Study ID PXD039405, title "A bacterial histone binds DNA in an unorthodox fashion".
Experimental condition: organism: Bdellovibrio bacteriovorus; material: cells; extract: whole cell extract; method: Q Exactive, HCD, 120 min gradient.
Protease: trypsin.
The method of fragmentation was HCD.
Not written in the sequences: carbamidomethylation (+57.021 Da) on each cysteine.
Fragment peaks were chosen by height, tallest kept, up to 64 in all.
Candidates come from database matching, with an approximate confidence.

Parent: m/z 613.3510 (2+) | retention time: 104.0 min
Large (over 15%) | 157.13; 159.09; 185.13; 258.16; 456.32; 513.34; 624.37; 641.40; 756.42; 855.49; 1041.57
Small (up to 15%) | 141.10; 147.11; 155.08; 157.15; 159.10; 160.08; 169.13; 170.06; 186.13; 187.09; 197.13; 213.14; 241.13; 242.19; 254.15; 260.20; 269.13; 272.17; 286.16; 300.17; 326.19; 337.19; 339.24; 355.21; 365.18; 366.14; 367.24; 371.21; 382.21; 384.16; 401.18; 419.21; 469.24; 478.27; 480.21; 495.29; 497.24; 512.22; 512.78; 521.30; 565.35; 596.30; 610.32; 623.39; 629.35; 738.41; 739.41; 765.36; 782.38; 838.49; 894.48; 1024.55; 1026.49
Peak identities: [(147.11, "y1"), (155.08, "int(GP)"), (157.13, "a2"), (159.09, "immonium W"), (169.13, "int(PV-CO)"), (185.13, "b2"), (197.13, "int(PV)"), (242.19, "y2-H2O"), (254.15, "int(GPV)"), (258.16, "int(WV-CO)"), (260.20, "y2"), (272.17, "int(IW-CO)"), (286.16, "int(WV)"), (300.17, "int(IW)"), (367.24, "int(GPVL)"), (371.21, "b3"), (382.21, "int(QGPV)"), (401.18, "int(WVD)"), (456.32, "y4"), (512.78, "y9-NH3++"), (513.34, "y5"), (624.37, "y6-NH3"), (641.40, "y6"), (738.41, "y7-H2O"), (756.42, "y7"), (855.49, "y8"), (1024.55, "y9-NH3"), (1041.57, "y9")]
Putative peptide: AIWVDQGPVLK
Reliability: confident
Formula: C58H92N14O15; Mass error: +0.6 ppm; Bond coverage: 8 of 10; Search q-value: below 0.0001; From protein: Large ribosomal subunit protein uL22 (rplV, Q6MJ19); Precursor neutral mass: 1224.687 Da